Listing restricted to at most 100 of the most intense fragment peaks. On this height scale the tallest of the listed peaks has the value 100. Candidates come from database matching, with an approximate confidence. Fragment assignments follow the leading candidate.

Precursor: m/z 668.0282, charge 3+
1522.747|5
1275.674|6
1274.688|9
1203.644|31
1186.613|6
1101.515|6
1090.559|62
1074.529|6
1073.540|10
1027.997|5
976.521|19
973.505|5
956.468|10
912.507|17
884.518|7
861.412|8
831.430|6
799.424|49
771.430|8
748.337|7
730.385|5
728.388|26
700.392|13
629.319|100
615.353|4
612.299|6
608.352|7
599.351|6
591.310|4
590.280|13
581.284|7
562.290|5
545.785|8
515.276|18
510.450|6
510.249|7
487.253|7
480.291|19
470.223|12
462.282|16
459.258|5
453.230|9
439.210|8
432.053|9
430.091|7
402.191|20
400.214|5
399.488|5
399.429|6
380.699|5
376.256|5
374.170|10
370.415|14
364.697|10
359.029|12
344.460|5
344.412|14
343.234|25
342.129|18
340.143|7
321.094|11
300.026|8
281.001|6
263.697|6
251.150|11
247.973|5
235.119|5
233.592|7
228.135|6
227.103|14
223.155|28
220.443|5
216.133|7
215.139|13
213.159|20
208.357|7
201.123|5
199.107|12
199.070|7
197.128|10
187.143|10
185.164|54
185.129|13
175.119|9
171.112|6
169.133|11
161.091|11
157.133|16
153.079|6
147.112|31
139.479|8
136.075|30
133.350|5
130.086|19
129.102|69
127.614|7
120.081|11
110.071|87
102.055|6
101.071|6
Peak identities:
- 147.11: y1
- 343.23: y3
- 480.29: y4
- 608.35: y5
- 976.52: y9
- 1090.56: y10
- 545.79: y10(2+)
- 1203.64: y11
- 1274.69: y12
- 402.19: b3
- 515.28: b4
- 629.32: b5
- 728.39: b6
- 364.70: b6(2+)
- 799.42: b7
- 400.21: b7(2+)
- 912.51: b8
- 562.29: b10(2+)
- 129.10: y1-H2O
- 130.09: y1-NH3
- 462.28: y4-H2O
- 1073.54: y10-NH3
- 1186.61: y11-NH3
- 700.39: a6
- 771.43: a7
- 884.52: a8
- 157.13: internal AL-CO
- 169.13: internal PV-CO
- 171.11: internal VA
- 185.13: internal AL
- 187.14: internal TL-CO
- 197.13: internal PV
- 215.14: internal TL
- 228.14: internal IN
- 235.12: internal HP
- 101.07: imm Q
- 110.07: imm H
Peptide: RNMINVALNN[-17.0265]GTLQHPVK (prob. 50%) / RNMINVALN[-17.0265]NGTLQHPVK (prob. 20%) / anything else (prob. 30%)
Precursor neutral mass: 2001.063 Da

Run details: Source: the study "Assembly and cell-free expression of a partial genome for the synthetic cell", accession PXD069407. enzyme=trypsin. MS/MS acquired on Q Exactive.